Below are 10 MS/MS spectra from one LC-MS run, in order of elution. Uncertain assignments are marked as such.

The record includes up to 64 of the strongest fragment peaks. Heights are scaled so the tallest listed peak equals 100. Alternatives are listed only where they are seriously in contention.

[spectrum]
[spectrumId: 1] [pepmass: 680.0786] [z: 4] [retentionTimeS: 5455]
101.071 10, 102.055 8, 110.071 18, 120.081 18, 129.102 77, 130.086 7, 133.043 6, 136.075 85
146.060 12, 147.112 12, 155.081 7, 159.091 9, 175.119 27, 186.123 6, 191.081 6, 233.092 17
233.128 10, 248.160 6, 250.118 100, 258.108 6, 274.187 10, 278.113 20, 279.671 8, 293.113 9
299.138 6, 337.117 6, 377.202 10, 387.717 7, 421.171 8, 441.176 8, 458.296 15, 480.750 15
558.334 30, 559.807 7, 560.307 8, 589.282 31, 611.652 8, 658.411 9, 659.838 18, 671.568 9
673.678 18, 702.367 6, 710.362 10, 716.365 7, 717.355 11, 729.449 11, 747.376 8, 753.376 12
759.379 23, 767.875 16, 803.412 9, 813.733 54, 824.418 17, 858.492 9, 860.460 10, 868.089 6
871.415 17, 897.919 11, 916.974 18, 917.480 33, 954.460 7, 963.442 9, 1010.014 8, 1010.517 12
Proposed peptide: NYYEQWGKLTDC[Carbamidomethyl]VVMRDPASKR isolated at M+1, probability 0.80 or NYYEQ[Deamidated]WGKLTDC[Carbamidomethyl]VVMRDPASKR, probability 0.10
A deamidated peptide is hard to tell from a heavier isotope of the unmodified one.
Ion assignments (best match): 250.118 a2 | 136.075 immonium Y | 813.733 y20(3+) | 917.480 y16(2+) 13C | 558.334 y5 | 175.119 y1 | 759.379 y19(3+) | 278.113 b2 | 659.838 y11(2+) | 673.678 y17(3+) | 916.974 y16(2+) | 824.418 y14(2+) | 767.875 y13(2+) | 480.750 y8(2+) | 1010.517 y17(2+) 13C | 717.355 y12(2+) | 101.071 immonium Q | 159.091 immonium W | 293.113 internal-YE | 441.176 b3 | 279.671 y5(2+) | 611.652 y16(3+) | 421.171 internal-YEQ | 1010.014 y17(2+) | 102.055 immonium E | 716.365 y18(3+) | 133.043 immonium C(cam) | 868.089 y21(3+) | 258.108 internal-EQ | 186.123 internal-GK

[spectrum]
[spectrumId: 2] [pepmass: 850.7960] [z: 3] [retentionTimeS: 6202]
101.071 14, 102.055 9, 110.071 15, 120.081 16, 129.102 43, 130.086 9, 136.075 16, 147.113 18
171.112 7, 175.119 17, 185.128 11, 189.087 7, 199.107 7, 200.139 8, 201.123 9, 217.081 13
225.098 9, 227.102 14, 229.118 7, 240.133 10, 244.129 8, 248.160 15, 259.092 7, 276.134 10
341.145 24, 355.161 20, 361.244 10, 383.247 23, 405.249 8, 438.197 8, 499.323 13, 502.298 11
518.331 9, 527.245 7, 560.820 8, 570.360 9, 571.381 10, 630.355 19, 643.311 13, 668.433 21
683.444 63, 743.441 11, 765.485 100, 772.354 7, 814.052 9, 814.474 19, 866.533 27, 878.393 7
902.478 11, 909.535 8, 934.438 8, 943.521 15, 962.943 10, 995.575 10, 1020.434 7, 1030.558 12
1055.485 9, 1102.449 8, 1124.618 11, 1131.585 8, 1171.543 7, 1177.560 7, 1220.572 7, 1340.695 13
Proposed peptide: KASLVALPEQTASEEETPPPLLTK isolated at M+1, probability 0.90
Modified residues: none; Intensity explained: 62%
Ion assignments: 765.485 y7 | 683.444 b7 | 129.102 y1-H2O | 866.533 y8 | 383.247 y7(2+) | 668.433 y6 | 355.161 internal-PEQ | 147.113 y1 | 248.160 y2 | 227.102 internal-PE | 101.071 immonium Q | 499.323 b5 | 1340.695 y12 | 217.081 internal-SE | 1124.618 y10 | 185.128 internal-AL | 361.244 y3 | 571.381 y5 | 995.575 y9 | 518.331 internal-PPPLL | 130.086 y1-NH3 | 570.360 b6 | 201.123 internal-SL | 102.055 immonium E | 560.820 b11-H2O(2+) | 909.535 b9 | 405.249 internal-PPPL | 200.139 b2 | 527.245 internal-PEQTA | 259.092 internal-EE | 171.112 internal-VA | 199.107 internal-TP | 189.087 internal-SE-CO

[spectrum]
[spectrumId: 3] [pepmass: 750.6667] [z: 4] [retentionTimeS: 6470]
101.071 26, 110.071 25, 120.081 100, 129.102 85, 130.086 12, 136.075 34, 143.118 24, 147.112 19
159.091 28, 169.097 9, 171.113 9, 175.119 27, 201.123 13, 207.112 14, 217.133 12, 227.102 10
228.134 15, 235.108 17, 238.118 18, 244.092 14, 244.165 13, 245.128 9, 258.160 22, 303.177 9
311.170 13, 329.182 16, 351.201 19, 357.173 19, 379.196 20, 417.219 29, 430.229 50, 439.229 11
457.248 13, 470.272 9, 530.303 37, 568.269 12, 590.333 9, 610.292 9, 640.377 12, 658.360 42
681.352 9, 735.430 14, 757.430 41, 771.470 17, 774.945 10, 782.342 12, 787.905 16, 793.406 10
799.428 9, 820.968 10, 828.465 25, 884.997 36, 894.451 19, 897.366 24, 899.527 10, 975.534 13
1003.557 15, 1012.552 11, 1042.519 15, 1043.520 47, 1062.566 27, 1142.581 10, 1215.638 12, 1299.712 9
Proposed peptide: RLTVTSLQETGLKVNQPASFAVQLNGAR isolated at M+1, probability 0.90
Modified residues: none; Intensity explained: 46%
Ion assignments: 120.081 immonium F | 430.229 internal-TSLQ | 658.360 y6 | 757.430 y7 | 530.303 y5 | 884.997 b16(2+) | 417.219 y4 | 1062.566 y10 | 175.119 y1 | 101.071 immonium Q | 828.465 y8 | 771.470 b7 | 329.182 internal-SLQ | 1003.557 b19-H2O(2+) | 311.170 internal-SLQ-H2O | 975.534 y9 | 640.377 b6-H2O | 1012.552 b19(2+) | 439.229 internal-VNQP | 899.527 b8 | 820.968 b15(2+) | 303.177 y3 | 590.333 b16(3+) | 1299.712 b12 | 470.272 internal-KVNQ

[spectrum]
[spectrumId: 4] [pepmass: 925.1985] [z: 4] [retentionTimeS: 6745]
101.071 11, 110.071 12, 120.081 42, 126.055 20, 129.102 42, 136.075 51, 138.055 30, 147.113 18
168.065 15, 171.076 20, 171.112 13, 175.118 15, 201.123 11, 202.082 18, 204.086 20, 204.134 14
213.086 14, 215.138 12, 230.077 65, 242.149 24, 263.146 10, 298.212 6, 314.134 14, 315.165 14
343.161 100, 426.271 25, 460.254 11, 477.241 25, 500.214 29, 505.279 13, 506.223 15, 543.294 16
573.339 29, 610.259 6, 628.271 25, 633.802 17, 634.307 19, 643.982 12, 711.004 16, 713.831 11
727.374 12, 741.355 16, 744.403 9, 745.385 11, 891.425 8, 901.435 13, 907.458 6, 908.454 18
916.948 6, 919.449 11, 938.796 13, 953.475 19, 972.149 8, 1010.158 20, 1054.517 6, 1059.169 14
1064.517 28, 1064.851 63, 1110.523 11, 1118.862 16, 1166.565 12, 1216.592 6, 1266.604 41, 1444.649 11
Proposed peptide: NDLYYNTITNFSEKDRPENVHGGILADDMGLGK isolated at M+1, probability 0.85
Modified residues: none; Intensity explained: 51%
Ion assignments: 343.161 b3 | 230.077 b2 | 1064.851 y29(3+) 13C | 136.075 immonium Y | 120.081 immonium F | 129.102 y1-H2O | 1266.604 y13-NH3 | 1064.517 y29(3+) | 1010.158 y28(3+) | 202.082 a2 | 147.113 y1 | 1118.862 y30(3+) | 506.223 b4 | 315.165 a3 | 204.134 y2 | 171.112 internal-GI | 505.279 y5 | 901.435 y9-H2O | 215.138 internal-TI | 110.071 immonium H | 919.449 y9 | 972.149 y27(3+) | 298.212 internal-ILA

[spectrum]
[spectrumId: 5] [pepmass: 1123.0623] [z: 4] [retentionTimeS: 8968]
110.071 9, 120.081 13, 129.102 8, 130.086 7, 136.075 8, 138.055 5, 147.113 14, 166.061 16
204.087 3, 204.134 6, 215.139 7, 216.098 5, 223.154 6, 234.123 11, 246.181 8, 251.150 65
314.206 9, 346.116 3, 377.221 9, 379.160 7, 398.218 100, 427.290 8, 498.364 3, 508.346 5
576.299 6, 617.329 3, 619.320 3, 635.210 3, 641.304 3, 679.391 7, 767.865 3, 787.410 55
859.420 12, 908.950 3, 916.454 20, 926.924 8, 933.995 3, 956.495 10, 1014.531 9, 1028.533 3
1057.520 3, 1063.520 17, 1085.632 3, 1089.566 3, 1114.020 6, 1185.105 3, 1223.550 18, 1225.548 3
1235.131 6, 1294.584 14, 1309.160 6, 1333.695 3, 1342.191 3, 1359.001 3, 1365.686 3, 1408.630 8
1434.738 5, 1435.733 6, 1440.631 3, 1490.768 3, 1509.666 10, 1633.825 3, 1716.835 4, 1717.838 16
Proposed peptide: IHFPLATYAPVISAEKAYHEQ[Deamidated]LSVAEITNAC[Carbamidomethyl]FEPANQMVK, probability 0.55 or IHFPLATYAPVISAEKAYHEQLSVAEITNAC[Carbamidomethyl]FEPANQMVK isolated at M+1, probability 0.35
A deamidated peptide is hard to tell from a heavier isotope of the unmodified one.
Ion assignments (best match): 398.218 b3 | 251.150 b2 | 787.410 y7 | 916.454 y8 | 1223.550 y10 | 1063.520 y9 | 1294.584 y11 | 147.113 y1 | 120.081 immonium F | 1509.666 y13 | 956.495 b26(3+) | 1014.531 b9 | 377.221 y3 | 110.071 immonium H | 129.102 y1-H2O | 1408.630 y12 | 136.075 immonium Y | 246.181 y2 | 215.139 internal-IT | 679.391 b6 | 130.086 y1-NH3 | 223.154 a2 | 216.098 internal-TN | 641.304 internal-PANQMV | 1490.768 b27(2+) | 1089.566 b30(3+) | 617.329 internal-PLATYA | 1633.825 b30(2+) | 619.320 y5 | 346.116 internal-NAC[Carbamidomethyl]

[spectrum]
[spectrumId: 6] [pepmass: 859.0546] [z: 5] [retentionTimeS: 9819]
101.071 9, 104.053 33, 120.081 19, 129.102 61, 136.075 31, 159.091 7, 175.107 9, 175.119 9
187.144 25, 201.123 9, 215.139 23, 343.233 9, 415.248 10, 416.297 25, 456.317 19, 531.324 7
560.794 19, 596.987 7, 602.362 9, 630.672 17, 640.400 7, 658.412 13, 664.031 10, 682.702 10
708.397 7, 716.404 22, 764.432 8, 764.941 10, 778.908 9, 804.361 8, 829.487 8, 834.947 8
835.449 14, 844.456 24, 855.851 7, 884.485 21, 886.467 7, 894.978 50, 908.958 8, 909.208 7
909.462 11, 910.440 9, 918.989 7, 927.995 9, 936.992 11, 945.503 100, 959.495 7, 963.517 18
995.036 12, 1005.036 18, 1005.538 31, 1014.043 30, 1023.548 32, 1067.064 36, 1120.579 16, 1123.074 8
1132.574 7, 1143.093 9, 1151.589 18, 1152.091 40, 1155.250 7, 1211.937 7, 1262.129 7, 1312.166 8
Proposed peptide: TLKLTTPTYGDLNHLVSATMSGVTTC[Carbamidomethyl]LRFPGQLNADLRK isolated at M+1, probability 0.90
Modified residues: carbamidomethylation on C26; Intensity explained: 82%
Ion assignments: 945.503 y16(2+) | 129.102 y1-H2O | 894.978 y15(2+) | 1152.091 b22(2+) 13C | 1067.064 y19(2+) | 104.053 immonium M | 1023.548 y18(2+) | 136.075 immonium Y | 1005.538 b19-NH3(2+) | 1014.043 b19(2+) | 187.144 a2 | 416.297 y3 | 844.456 y14(2+) | 215.139 b2 | 716.404 y6 | 884.485 b16(2+) | 456.317 b4 | 120.081 immonium F | 1151.589 b22(2+) | 963.517 b18(2+) | 1005.036 b19-H2O(2+) | 630.672 y16(3+) | 835.449 y14-H2O(2+) | 658.412 b6 | 995.036 y17(2+) | 936.992 y16-NH3(2+) | 415.248 y7(2+) | 682.702 y18(3+) | 602.362 y5 | 201.123 internal-VT | 101.071 immonium Q | 927.995 b17(2+) | 343.233 b3 | 829.487 y7 | 834.947 b15(2+) | 1123.074 b21(2+) | 886.467 y15-NH3(2+) | 918.989 b17-H2O(2+) | 596.987 y15(3+) | 1132.574 y20(2+) | 531.324 y4 | 640.400 b6-H2O | 959.495 b27(3+)

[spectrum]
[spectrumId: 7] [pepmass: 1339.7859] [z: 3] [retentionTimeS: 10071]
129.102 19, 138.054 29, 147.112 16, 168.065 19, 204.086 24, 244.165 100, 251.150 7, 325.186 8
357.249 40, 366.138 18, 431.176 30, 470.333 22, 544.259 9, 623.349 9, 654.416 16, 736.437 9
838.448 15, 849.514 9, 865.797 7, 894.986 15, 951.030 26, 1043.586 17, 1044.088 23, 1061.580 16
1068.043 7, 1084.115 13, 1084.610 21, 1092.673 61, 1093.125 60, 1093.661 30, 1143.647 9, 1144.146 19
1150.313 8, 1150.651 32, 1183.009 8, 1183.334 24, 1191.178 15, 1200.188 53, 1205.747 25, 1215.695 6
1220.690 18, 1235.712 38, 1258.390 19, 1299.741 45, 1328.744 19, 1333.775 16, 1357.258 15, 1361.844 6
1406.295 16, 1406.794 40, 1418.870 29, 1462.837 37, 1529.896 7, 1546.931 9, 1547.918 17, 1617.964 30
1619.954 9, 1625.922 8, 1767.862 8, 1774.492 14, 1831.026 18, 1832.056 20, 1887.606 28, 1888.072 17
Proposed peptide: HLQLAIRNDEELNKLLGKVTIAQGGVLPNIQAVLLPK isolated at M+1, probability 0.90
Modified residues: none; Intensity explained: 60%
Ion assignments: 244.165 y2 | 1092.673 y10 | 1093.125 b19(2+) | 1200.188 b21(2+) | 1299.741 b23(2+) | 357.249 y3 | 1406.794 b26(2+) 13C | 1235.712 b22(2+) | 1462.837 b27(2+) | 1617.964 y16 | 1418.870 y14 | 951.030 b16(2+) | 1044.088 b18(2+) 13C | 470.333 y4 | 1084.610 b19-NH3(2+) | 1144.146 b20(2+) 13C | 129.102 y1-H2O | 1043.586 b18(2+) | 147.112 y1 | 1333.775 precursor-NH3(3+) | 1406.295 b26(2+) | 1061.580 b9 | 1191.178 b21-H2O(2+) | 1084.115 b19-H2O(2+) | 1143.647 b20(2+) | 1546.931 y15 | 623.349 internal-PNIQAV | 325.186 internal-LPN | 251.150 b2 | 1529.896 y15-NH3 | 1361.844 y13

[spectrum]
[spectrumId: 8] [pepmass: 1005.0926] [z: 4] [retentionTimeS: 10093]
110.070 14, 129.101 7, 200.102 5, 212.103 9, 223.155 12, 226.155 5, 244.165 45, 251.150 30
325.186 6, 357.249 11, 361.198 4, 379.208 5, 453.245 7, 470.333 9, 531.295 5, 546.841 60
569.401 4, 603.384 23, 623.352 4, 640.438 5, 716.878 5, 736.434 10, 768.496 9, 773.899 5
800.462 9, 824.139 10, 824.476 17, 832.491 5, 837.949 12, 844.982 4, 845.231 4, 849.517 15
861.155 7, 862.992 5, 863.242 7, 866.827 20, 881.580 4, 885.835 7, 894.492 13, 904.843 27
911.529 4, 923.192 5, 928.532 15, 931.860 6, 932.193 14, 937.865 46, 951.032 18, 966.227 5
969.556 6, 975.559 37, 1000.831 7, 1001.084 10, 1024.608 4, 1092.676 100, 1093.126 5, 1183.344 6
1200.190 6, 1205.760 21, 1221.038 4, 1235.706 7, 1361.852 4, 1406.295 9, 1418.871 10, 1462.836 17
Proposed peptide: HLQLAIRNDEELNKLLGKVTIAQGGVLPNIQAVLLPK isolated at M+1, probability 0.90
Modified residues: none; Intensity explained: 83%
Ion assignments: 1092.676 y10 | 546.841 y10(2+) | 937.865 b26(3+) | 244.165 y2 | 975.559 b27(3+) | 251.150 b2 | 904.843 b25(3+) | 603.384 y11(2+) | 1205.760 y11 | 866.827 b23(3+) | 951.032 b16(2+) | 824.476 b22(3+) 13C | 1462.836 b27(2+) | 110.070 immonium H | 894.492 b15(2+) | 837.949 b14(2+) | 223.155 a2 | 357.249 y3 | 1418.871 y14 | 824.139 b22(3+) | 212.103 internal-PN | 768.496 y7 | 1406.295 b26(2+) | 800.462 b21(3+) | 470.333 y4 | 1235.706 b22(2+) | 885.835 b24(3+) | 129.101 y1-H2O | 453.245 internal-PNIQ | 325.186 internal-LPN | 1200.190 b21(2+) | 226.155 y2-H2O | 773.899 b13(2+) | 640.438 y6 | 379.208 b3 | 716.878 b12(2+) | 531.295 b9(2+) | 1093.126 b19(2+) | 200.102 internal-AQ | 1361.852 y13 | 361.198 b3-H2O | 881.580 y8 | 623.352 internal-PNIQAV | 569.401 y5

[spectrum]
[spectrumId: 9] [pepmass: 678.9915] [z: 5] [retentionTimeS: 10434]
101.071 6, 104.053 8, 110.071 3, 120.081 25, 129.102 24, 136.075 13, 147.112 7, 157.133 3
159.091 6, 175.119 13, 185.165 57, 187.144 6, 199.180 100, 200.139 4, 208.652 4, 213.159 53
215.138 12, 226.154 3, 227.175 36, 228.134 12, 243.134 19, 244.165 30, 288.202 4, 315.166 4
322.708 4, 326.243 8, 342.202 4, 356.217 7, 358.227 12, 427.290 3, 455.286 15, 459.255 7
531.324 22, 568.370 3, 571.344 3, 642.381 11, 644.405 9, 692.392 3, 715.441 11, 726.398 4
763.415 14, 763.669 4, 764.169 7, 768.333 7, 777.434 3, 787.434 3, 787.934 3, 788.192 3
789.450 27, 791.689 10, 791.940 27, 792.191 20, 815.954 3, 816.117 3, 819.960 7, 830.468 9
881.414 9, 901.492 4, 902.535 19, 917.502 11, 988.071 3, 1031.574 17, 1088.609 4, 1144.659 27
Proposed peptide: LIINSLYKNKEIFLRELISNASDALDKIR isolated at M+1, probability 0.85
Modified residues: none; Intensity explained: 39%
Ion assignments: 199.180 a2 | 227.175 b2 | 1144.659 b19(2+) | 120.081 immonium F | 531.324 y4 | 136.075 immonium Y | 175.119 y1 | 358.227 y6(2+) | 917.502 y8 | 715.441 y6 | 830.468 y7 | 644.405 y5 | 459.255 y8(2+) | 356.217 internal-ELI | 200.139 y3-NH3(2+) | 288.202 y2 | 315.166 internal-INS | 322.708 y5(2+) | 208.652 y3(2+) | 988.071 b16(2+)

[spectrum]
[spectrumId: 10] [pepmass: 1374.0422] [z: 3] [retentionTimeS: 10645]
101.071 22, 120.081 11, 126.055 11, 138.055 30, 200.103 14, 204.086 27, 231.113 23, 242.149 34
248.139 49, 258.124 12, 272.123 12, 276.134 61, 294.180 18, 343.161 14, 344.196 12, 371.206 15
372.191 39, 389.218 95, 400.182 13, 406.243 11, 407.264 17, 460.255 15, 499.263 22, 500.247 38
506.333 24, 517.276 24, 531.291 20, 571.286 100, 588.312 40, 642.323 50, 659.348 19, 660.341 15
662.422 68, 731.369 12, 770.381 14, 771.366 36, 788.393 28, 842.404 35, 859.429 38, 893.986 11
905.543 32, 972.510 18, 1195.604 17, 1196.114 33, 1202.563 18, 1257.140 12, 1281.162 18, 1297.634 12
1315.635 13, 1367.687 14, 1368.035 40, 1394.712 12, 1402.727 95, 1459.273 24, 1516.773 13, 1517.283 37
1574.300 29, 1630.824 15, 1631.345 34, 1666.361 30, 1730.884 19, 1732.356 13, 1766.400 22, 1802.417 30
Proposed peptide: QFLQAAEAIDDIPFGITSNSDVFSKYQLDKDGVVLFK isolated at M+1, probability 0.90
Modified residues: none; Intensity explained: 84%
Ion assignments: 571.286 b5-NH3 | 389.218 b3 | 1402.727 y25(2+) | 662.422 y6 | 276.134 b2 | 642.323 b6-NH3 | 248.139 a2 | 588.312 b5 | 1368.035 precursor-NH3(3+) | 372.191 b3-NH3 | 500.247 b4-NH3 | 859.429 b8 | 1517.283 y27(2+) 13C | 771.366 b7-NH3 | 842.404 b8-NH3 | 242.149 internal-LQ | 1196.114 y21(2+) 13C | 905.543 y8 | 1666.361 y30(2+) | 1574.300 y28(2+) | 788.393 b7 | 506.333 y4 | 517.276 b4 | 1459.273 y26(2+) | 1766.400 y32(2+) | 101.071 a1 | 499.263 b4-H2O | 659.348 b6 | 1730.884 y31(2+) | 972.510 b9 | 294.180 y2 | 1202.563 b11 | 1195.604 y21(2+) | 407.264 y3 | 371.206 b3-H2O | 460.255 internal-FLQA | 1630.824 y29(2+) | 1367.687 precursor-H2O(3+) | 770.381 b7-H2O | 200.103 internal-QA | 343.161 internal-AAEA | 1516.773 y27(2+) | 400.182 internal-QAAE | 1315.635 b12 | 258.124 b2-H2O | 1297.634 b12-H2O | 272.123 internal-AAE | 893.986 y15(2+) | 120.081 immonium F

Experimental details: The sample was taken from Homo sapiens. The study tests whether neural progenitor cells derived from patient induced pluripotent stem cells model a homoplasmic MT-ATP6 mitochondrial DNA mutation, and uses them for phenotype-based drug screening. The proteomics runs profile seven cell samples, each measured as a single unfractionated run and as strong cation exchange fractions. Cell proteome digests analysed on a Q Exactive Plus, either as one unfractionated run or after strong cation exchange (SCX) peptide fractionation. For digestion, trypsin was used. Fragmentation method: HCD.